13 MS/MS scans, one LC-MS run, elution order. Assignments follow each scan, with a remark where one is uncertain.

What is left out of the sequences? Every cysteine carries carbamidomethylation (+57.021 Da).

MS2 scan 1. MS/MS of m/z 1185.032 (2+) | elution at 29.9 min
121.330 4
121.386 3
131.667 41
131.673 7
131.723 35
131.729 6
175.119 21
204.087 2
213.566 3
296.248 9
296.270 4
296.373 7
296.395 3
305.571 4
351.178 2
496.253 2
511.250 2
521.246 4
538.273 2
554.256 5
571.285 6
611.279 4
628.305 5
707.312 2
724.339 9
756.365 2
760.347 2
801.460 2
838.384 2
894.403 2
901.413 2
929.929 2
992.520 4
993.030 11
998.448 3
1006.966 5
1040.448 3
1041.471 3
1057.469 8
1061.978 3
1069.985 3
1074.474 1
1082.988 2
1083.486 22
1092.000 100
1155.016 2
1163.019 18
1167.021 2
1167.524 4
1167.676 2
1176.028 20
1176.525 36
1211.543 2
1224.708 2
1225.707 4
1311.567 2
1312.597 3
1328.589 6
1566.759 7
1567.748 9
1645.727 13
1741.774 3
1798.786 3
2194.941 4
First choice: GEP(ox)GPGGRP(ox)GFP(ox)GTP(ox)GMQGPP(ox)GER
Posterior probability: 0.60
Not ruled out: GEP(ox)GPGGRP(ox)GFP(ox)GTPGM(ox)QGPP(ox)GER (0.05)
Positional isomers that this scan does not fully resolve.
Precursor neutral mass: 2368.049 Da
Marked peaks (first sequence): 175.119 [y1], 571.285 [y5], 628.305 [y6], 756.365 [y7], 1057.469 [y10], 1328.589 [y13], 1645.727 [y16], 901.413 [y17²⁺], 929.929 [y18²⁺], 1006.966 [y20²⁺], 1092.000 [y22²⁺], 724.339 [b8], 894.403 [b10], 1041.471 [b11], 1211.543 [b13], 1312.597 [b14], 1741.774 [b18], 1798.786 [b19], 2194.941 [b23], 554.256 [y5-NH3], 611.279 [y6-NH3], 1040.448 [y10-NH3], 1311.567 [y13-NH3], 998.448 [y20-NH3²⁺], 1082.988 [y22-H2O²⁺], 1083.486 [y22-NH3²⁺], 707.312 [b8-NH3], 1176.028 [p-H2O²⁺], 1176.525 [p-NH3²⁺], 538.273 [internal P(ox)GPGGR]

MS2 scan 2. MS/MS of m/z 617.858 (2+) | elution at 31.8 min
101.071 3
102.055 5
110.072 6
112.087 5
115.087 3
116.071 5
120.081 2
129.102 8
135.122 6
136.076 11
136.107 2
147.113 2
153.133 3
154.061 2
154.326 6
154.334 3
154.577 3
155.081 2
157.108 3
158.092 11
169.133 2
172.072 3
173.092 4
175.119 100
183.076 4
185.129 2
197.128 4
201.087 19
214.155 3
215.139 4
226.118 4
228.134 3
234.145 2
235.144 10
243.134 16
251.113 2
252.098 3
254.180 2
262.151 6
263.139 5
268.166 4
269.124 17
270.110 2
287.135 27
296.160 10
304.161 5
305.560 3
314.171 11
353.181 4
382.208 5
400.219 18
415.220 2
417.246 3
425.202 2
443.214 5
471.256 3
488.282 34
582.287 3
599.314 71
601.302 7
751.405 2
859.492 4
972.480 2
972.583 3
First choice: VYINLDK(+6)ETK(+6)
Posterior probability: 0.35
Not ruled out: none found
Precursor neutral mass: 1233.701 Da
Marked peaks: 153.133 [y1], 254.180 [y2], 859.492 [y7], 972.583 [y8], 263.139 [b2], 135.122 [y1-H2O], 136.107 [y1-NH3], 235.144 [a2], 102.055 [E immonium], 136.076 [Y immonium]

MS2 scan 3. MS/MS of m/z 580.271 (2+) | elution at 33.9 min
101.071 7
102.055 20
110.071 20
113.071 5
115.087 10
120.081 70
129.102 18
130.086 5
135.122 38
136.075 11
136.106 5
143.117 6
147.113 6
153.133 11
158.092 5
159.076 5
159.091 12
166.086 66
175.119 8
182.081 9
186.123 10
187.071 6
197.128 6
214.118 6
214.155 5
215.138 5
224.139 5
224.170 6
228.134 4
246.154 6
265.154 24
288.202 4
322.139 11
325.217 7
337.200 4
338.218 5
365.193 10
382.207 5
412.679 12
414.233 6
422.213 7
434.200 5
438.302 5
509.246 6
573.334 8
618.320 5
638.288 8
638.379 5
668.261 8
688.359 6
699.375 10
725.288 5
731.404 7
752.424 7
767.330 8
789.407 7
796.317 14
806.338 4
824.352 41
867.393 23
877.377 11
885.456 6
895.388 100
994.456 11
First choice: VGAHGSEEGAVF
Posterior probability: 0.99
Not ruled out: none found
Mods: none | Bond coverage: 9 of 11 | Precursor neutral mass: 1158.527 Da | Cleavage: one end was not made by the enzyme
Marked peaks: 166.086 [y1], 265.154 [y2], 228.134 [b3], 365.193 [b4], 422.213 [b5], 509.246 [b6], 638.288 [b7], 767.330 [b8], 824.352 [b9], 412.679 [b9²⁺], 895.388 [b10], 994.456 [b11], 806.338 [b9-H2O], 877.377 [b10-H2O], 129.102 [a2], 337.200 [a4], 867.393 [a10], 159.076 [internal EG-CO], 187.071 [internal EG], 102.055 [E immonium], 110.071 [H immonium], 120.081 [F immonium]

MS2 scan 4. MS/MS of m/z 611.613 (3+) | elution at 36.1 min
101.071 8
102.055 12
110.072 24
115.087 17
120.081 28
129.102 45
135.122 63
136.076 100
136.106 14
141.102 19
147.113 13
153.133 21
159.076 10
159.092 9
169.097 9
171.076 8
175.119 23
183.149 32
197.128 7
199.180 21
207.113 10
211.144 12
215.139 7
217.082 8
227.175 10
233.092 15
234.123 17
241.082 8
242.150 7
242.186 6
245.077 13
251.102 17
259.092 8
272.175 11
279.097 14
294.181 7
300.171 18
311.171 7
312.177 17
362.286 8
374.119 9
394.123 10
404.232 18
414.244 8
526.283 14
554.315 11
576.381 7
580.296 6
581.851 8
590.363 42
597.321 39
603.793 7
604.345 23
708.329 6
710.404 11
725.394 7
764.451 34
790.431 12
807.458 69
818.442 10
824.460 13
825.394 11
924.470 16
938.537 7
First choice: YDDEECTLPIAGR(cit)HR
Posterior probability: 0.90
Not ruled out: none found
Mods: citrullination on R13 | Bond coverage: 8 of 14 | Precursor neutral mass: 1831.817 Da
Marked peaks: 175.119 [y1], 312.177 [y2], 526.283 [y4], 597.321 [y5], 710.404 [y6], 807.458 [y7], 404.232 [y7²⁺], 279.097 [b2], 394.123 [b3], 580.296 [y5-NH3], 790.431 [y7-NH3], 251.102 [a2], 242.150 [internal IAG], 374.119 [internal DEE], 102.055 [E immonium], 110.072 [H immonium], 136.076 [Y immonium]

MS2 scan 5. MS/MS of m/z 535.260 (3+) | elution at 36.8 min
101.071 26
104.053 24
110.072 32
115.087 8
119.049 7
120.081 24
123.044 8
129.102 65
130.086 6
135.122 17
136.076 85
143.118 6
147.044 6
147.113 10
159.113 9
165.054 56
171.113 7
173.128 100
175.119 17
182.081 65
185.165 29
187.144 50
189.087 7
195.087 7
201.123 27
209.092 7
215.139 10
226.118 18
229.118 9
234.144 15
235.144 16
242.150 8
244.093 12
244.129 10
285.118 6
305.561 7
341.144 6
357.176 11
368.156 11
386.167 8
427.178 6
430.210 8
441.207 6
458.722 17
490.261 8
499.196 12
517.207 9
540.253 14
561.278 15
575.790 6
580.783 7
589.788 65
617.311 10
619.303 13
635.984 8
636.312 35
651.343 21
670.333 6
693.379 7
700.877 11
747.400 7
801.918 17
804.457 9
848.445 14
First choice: VYGHNVISHNGMIY
Posterior probability: 0.80
Not ruled out: none found
Precursor neutral mass: 1602.758 Da
Marked peaks: 182.081 [y1], 670.333 [b6], 561.278 [b10²⁺], 589.788 [b11²⁺], 458.722 [y8-H2O²⁺], 580.783 [b11-H2O²⁺], 235.144 [a2], 104.053 [M immonium], 110.072 [H immonium], 136.076 [Y immonium]

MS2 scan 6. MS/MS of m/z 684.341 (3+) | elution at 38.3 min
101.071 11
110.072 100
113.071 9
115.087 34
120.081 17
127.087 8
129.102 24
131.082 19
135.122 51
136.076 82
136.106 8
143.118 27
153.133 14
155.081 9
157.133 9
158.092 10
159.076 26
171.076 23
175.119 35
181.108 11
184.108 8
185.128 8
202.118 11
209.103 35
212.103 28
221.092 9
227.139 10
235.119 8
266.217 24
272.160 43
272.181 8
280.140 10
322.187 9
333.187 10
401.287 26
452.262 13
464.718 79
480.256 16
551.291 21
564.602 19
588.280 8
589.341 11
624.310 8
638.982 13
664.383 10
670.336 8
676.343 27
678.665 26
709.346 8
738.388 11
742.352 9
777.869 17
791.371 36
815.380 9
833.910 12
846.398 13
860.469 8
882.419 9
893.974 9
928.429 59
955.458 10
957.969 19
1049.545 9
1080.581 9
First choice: SALAHALQSSR(cit)HDCDLLR
Posterior probability: 0.90
Not ruled out: none found
Mods: citrullination on R11 | Bond coverage: 10 of 17 | Precursor neutral mass: 2050.001 Da
Marked peaks: 175.119 [y1], 401.287 [y3], 676.343 [y5], 791.371 [y6], 928.429 [y7], 464.718 [y7²⁺], 159.076 [b2], 272.160 [b3], 480.256 [b5], 551.291 [b6], 664.383 [b7], 158.092 [y1-NH3], 742.352 [y12-NH3²⁺], 777.869 [y13-NH3²⁺], 846.398 [y14-NH3²⁺], 131.082 [a2], 452.262 [a5], 678.665 [p-NH3³⁺], 157.133 [internal AL-CO], 181.108 [internal AH-CO], 185.128 [internal AL], 209.103 [internal AH], 280.140 [internal AHA], 322.187 [internal LAH], 101.071 [Q immonium], 110.072 [H immonium]

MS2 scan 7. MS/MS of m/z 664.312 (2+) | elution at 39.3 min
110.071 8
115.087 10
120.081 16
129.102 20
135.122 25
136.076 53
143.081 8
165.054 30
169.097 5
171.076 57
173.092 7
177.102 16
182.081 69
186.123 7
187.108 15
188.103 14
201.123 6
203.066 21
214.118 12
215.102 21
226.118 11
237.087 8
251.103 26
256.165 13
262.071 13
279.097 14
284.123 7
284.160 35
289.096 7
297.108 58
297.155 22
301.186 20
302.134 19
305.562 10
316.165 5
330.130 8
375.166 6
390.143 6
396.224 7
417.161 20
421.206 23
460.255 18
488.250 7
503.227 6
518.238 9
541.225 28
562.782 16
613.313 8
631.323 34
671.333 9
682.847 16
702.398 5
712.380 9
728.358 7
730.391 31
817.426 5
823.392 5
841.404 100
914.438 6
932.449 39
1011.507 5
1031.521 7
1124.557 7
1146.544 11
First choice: KCQTLVSDVDY
Posterior probability: 0.99
Not ruled out: none found
Mods: only the fixed ones | Bond coverage: 7 of 10 | Precursor neutral mass: 1326.609 Da | Cleavage: one end was not made by the enzyme
Marked peaks: 182.081 [y1], 297.108 [y2], 518.238 [b4], 631.323 [b5], 316.165 [b5²⁺], 730.391 [b6], 817.426 [b7], 932.449 [b8], 1031.521 [b9], 1146.544 [b10], 279.097 [y2-H2O], 613.313 [b5-H2O], 712.380 [b6-H2O], 914.438 [b8-H2O], 702.398 [a6], 284.123 [internal VSD-H2O], 302.134 [internal VSD], 330.130 [internal DVD], 390.143 [internal CQT], 417.161 [internal SDVD], 503.227 [internal CQTL], 136.076 [Y immonium]

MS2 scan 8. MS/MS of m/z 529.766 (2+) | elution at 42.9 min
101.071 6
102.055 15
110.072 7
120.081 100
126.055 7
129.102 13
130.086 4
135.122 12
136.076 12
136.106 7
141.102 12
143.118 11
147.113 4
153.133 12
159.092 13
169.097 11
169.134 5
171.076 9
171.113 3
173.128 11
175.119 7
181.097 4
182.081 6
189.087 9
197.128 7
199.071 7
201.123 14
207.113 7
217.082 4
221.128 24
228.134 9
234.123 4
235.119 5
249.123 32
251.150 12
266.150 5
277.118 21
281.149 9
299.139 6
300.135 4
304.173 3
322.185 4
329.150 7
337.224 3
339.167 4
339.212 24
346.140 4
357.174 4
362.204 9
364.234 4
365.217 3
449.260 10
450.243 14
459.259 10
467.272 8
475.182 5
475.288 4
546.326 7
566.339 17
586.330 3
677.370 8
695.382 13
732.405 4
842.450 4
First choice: ESFEVQWK(+6)
Posterior probability: 0.99
Not ruled out: none found
Mods: a heavy SILAC label on K8 | Bond coverage: 6 of 7 | Precursor neutral mass: 1057.517 Da
Marked peaks: 153.133 [y1], 339.212 [y2], 467.272 [y3], 566.339 [y4], 695.382 [y5], 842.450 [y6], 217.082 [b2], 135.122 [y1-H2O], 136.106 [y1-NH3], 322.185 [y2-NH3], 449.260 [y3-H2O], 450.243 [y3-NH3], 677.370 [y5-H2O], 199.071 [b2-H2O], 346.140 [b3-H2O], 475.182 [b4-H2O], 102.055 [a1], 189.087 [a2], 228.134 [internal VQ], 249.123 [internal FE-CO], 277.118 [internal FE], 339.167 [internal EVQ-H2O], 357.174 [internal EVQ], 101.071 [Q immonium], 120.081 [F immonium], 159.092 [W immonium]

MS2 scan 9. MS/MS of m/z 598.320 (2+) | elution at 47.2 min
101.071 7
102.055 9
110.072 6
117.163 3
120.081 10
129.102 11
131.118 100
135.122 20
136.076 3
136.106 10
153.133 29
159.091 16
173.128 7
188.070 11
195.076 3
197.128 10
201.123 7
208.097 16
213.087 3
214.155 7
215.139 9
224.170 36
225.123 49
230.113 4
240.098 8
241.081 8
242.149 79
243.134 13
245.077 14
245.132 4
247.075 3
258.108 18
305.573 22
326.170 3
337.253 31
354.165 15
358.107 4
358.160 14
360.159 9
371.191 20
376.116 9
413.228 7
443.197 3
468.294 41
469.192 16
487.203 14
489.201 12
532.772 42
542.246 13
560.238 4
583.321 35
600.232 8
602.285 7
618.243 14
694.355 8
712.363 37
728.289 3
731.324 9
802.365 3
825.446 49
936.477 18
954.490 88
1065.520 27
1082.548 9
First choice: IQELEDMLAK(+6)
Posterior probability: 0.99
Not ruled out: none found
Mods: a heavy SILAC label on K10 | Bond coverage: 9 of 9 | Precursor neutral mass: 1194.625 Da
Marked peaks: 153.133 [y1], 224.170 [y2], 337.253 [y3], 468.294 [y4], 583.321 [y5], 712.363 [y6], 825.446 [y7], 413.228 [y7²⁺], 954.490 [y8], 1082.548 [y9], 242.149 [b2], 371.191 [b3], 135.122 [y1-H2O], 136.106 [y1-NH3], 694.355 [y6-H2O], 936.477 [y8-H2O], 1065.520 [y9-NH3], 532.772 [y9-H2O²⁺], 225.123 [b2-NH3], 354.165 [b3-NH3], 214.155 [a2], 215.139 [internal EL-CO], 230.113 [internal QE-CO], 240.098 [internal QE-H2O], 243.134 [internal EL], 245.077 [internal ED], 245.132 [internal ML], 247.075 [internal DM], 258.108 [internal QE], 358.107 [internal EDM-H2O], 358.160 [internal LED], 360.159 [internal DML], 376.116 [internal EDM], 487.203 [internal ELED], 489.201 [internal LEDM], 101.071 [Q immonium], 102.055 [E immonium]

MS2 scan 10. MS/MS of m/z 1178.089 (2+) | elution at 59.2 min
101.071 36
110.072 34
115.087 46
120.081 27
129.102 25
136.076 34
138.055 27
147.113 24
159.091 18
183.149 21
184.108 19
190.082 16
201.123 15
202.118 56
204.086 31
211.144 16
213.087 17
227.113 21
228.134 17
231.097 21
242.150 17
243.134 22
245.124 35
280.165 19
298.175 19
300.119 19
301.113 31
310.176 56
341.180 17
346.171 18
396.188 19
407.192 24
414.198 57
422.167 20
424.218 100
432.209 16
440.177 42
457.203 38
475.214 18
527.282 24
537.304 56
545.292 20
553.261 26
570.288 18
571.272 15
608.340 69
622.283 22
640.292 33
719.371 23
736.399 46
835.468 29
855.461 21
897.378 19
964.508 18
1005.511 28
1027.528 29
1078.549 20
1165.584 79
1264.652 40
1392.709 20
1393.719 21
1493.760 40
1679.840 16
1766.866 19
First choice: ETSRLSWTQVSNEVQALNYK isolated at M+2
Posterior probability: 0.90
Not ruled out: none found
Mods: none | Bond coverage: 16 of 19 | Precursor neutral mass: 2354.163 Da (M+2 peak)
Marked peaks: 147.113 [y1], 310.176 [y2], 424.218 [y3], 537.304 [y4], 608.340 [y5], 736.399 [y6], 835.468 [y7], 964.508 [y8], 1078.549 [y9], 1165.584 [y10], 1264.652 [y11], 1392.709 [y12], 1493.760 [y13], 1679.840 [y14], 1766.866 [y15], 231.097 [b2], 129.102 [y1-H2O], 407.192 [y3-NH3], 719.371 [y6-NH3], 213.087 [b2-H2O], 300.119 [b3-H2O], 457.203 [b4-NH3], 570.288 [b5-NH3], 201.123 [internal LS], 228.134 [internal QV], 101.071 [Q immonium], 136.076 [Y immonium], 159.091 [W immonium], 1393.719 [y12+i]

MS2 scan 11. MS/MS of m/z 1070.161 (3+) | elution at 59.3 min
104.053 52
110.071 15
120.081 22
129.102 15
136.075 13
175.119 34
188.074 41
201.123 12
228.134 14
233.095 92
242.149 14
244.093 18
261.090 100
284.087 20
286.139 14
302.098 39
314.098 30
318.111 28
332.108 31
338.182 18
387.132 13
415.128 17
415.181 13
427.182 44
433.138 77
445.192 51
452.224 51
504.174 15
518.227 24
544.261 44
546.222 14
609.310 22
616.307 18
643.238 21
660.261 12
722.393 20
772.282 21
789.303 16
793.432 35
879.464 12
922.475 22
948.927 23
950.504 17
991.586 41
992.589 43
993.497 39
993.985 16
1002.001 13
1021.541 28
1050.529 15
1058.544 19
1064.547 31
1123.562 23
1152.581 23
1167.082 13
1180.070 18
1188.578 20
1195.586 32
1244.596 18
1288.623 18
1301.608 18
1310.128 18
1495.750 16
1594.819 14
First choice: MEGDLNEMEIQLNHSNRMAAEALRN(deam)YR isolated at M+2
Posterior probability: 0.85
Not ruled out: none found
Mods: deamidation on N25 | Bond coverage: 14 of 26 | Precursor neutral mass: 3207.461 Da (M+2 peak)
Marked peaks: 175.119 [y1], 338.182 [y2], 609.310 [y4], 722.393 [y5], 793.432 [y6], 922.475 [y7], 1064.547 [y9], 1195.586 [y10], 261.090 [b2], 318.111 [b3], 433.138 [b4], 546.222 [b5], 660.261 [b6], 789.303 [b7], 415.128 [b4-H2O], 643.238 [b6-NH3], 772.282 [b7-NH3], 233.095 [a2], 518.227 [a5], 228.134 [internal LN], 242.149 [internal IQ], 244.093 [internal NE], 284.087 [internal EGD-H2O], 286.139 [internal GDL], 302.098 [internal EGD], 415.181 [internal EGDL], 452.224 [internal LNHS], 504.174 [internal NEME], 104.053 [M immonium], 110.071 [H immonium], 136.075 [Y immonium]

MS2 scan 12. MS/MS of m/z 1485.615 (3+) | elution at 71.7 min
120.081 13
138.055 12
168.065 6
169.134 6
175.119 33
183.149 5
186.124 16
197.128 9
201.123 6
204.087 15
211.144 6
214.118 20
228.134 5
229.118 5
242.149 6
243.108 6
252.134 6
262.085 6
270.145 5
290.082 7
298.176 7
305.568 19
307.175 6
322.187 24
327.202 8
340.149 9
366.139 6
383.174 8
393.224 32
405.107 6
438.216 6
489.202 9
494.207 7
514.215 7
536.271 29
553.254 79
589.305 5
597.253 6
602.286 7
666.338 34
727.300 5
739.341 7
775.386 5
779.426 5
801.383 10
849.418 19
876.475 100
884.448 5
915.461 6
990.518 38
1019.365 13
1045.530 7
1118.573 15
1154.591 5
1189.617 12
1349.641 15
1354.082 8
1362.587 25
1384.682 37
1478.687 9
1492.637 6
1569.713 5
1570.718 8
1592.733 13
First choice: NVIGGFECTCEEGFEPGPMMTCEDINECAQNPLLCAFR isolated at M+2
Posterior probability: 0.85
Not ruled out: N(deam)VIGGFECTCEEGFEPGPMMTCEDINECAQNPLLCAFR isolated at M+1 (0.05)
Deamidation and a 13C precursor both add about 1 Da.
Mods: only the fixed ones | Bond coverage: 16 of 37 | Precursor neutral mass: 4453.823 Da (M+2 peak)
Marked peaks (first sequence): 175.119 [y1], 322.187 [y2], 393.224 [y3], 553.254 [y4], 666.338 [y5], 779.426 [y6], 876.475 [y7], 990.518 [y8], 1118.573 [y9], 1189.617 [y10], 1349.641 [y11], 1478.687 [y12], 1592.733 [y13], 1362.587 [y23²⁺], 214.118 [b2], 327.202 [b3], 1354.082 [y23-NH3²⁺], 186.124 [a2], 183.149 [internal PL-CO], 201.123 [internal DI-CO], 211.144 [internal PL], 228.134 [internal IN], 229.118 [internal DI], 243.108 [internal QN], 252.134 [internal PGP], 262.085 [internal CT], 290.082 [internal EC], 383.174 [internal PGPM], 405.107 [internal CED], 514.215 [internal PGPMM], 120.081 [F immonium]

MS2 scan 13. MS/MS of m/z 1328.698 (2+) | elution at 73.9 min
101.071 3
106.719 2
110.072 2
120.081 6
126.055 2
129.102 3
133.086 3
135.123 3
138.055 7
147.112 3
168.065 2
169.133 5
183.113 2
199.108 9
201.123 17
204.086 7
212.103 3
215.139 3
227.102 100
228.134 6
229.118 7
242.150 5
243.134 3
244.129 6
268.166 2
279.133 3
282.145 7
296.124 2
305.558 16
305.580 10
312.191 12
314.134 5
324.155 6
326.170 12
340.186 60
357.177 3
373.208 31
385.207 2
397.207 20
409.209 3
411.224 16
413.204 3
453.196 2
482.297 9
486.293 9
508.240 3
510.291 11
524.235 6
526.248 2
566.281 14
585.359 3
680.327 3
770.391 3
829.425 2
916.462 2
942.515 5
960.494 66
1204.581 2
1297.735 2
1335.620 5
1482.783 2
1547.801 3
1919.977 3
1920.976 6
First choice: AVPEIPEPPSPEDLEIIEDVLPEK isolated at M+1
Posterior probability: 0.90
Not ruled out: none found
Mods: none | Bond coverage: 11 of 23 | Precursor neutral mass: 2655.381 Da (M+1 peak)
Marked peaks: 147.112 [y1], 373.208 [y3], 486.293 [y4], 585.359 [y5], 829.425 [y7], 942.515 [y8], 1297.735 [y11], 1919.977 [y17], 960.494 [y17²⁺], 268.166 [b3], 397.207 [b4], 510.291 [b5], 129.102 [y1-H2O], 482.297 [a5], 282.145 [internal PPS], 296.124 [internal SPE-H2O], 314.134 [internal SPE], 324.155 [internal PEP], 326.170 [internal VPE], 340.186 [internal PEI], 508.240 [internal PEPPS], 566.281 [internal PEIPE], 1920.976 [y17+i]

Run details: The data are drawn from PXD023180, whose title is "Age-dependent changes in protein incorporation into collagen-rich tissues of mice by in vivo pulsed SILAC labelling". Organism: Mus musculus. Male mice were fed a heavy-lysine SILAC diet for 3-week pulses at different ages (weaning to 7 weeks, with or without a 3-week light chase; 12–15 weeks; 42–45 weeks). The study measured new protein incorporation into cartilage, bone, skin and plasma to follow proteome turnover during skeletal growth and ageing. Conditions of this sample: treatment: pulsed SILAC heavy lysine diet. Proteolysis: trypsin. For these spectra the fragmentation method was HCD.